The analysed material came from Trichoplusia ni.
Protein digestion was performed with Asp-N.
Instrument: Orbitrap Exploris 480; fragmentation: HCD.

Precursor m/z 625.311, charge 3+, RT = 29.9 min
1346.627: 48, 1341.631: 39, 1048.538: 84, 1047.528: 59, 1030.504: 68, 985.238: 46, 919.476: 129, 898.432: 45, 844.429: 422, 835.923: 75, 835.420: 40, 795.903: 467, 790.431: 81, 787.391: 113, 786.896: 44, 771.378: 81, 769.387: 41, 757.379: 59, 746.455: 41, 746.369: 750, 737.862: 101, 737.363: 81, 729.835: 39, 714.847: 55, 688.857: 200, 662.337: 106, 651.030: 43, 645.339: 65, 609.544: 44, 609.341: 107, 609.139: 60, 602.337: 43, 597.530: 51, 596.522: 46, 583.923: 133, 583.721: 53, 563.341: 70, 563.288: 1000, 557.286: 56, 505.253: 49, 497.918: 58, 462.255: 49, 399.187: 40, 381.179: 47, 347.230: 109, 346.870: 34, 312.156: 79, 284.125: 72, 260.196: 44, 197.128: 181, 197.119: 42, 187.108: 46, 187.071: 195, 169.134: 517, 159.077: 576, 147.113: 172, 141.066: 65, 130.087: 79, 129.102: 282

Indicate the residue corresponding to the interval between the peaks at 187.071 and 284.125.
The residue mass of proline (P) is 97.053, which matches the gap of 97.054.

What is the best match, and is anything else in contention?
DAPVDSNKQEKAEDSLK - secure, 99%

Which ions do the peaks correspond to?
147.113: y1
260.196: y2
347.230: y3
462.255: y4
662.337: y6
790.431: y7
919.476: y8
1047.528: y9
645.339: y11++
688.857: y12++
746.369: y13++
795.903: y14++
844.429: y15++
563.288: y15+++
187.071: b2
284.125: b3
129.102: y1-H2O
130.087: y1-NH3
1030.504: y9-NH3
737.363: y13-H2O++
737.862: y13-NH3++
786.896: y14-H2O++
787.391: y14-NH3++
835.420: y15-H2O++
835.923: y15-NH3++
159.077: a2
169.134: internal PV-CO
197.128: internal PV
312.156: internal PVD
399.187: internal PVDS